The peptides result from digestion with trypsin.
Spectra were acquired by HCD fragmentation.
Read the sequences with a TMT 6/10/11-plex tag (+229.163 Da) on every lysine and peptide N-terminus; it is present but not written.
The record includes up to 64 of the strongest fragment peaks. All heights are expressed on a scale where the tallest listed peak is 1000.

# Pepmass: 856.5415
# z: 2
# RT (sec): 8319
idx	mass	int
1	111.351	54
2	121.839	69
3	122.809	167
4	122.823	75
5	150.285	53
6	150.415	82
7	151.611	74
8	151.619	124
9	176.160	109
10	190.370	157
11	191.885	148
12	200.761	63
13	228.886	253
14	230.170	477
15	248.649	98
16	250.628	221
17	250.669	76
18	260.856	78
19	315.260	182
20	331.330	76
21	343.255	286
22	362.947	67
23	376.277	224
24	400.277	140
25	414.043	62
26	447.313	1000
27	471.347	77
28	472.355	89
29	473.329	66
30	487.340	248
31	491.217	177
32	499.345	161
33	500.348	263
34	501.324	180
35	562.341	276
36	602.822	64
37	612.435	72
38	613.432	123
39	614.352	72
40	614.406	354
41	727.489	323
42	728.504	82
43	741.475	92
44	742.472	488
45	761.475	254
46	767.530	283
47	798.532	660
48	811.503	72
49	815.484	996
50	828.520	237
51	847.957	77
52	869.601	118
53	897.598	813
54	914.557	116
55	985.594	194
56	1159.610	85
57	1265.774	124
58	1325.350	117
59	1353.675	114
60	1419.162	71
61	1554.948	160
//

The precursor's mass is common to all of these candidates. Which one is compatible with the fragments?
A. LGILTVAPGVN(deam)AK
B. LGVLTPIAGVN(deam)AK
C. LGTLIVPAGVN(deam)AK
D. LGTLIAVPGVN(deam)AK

Answer: D, LGTLIAVPGVN(deam)AK. Matched ions (b and y): 10 for A, 8 for B, 10 for C and 14 for D.

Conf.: high
Fragment matches: 447.313 [y2]; 815.484 [y6]; 897.598 [b7]; 798.532 [b6]; 230.170 [cleaved tag]; 614.406 [b4]; 727.489 [b5]; 343.255 [b1]; 562.341 [y3]; 376.277 [y1]; 985.594 [y8]; 315.260 [a1]; 501.324 [b3]; 400.277 [b2]; 1265.774 [b11]; 869.601 [a7]; 914.557 [y7]; 473.329 [a3]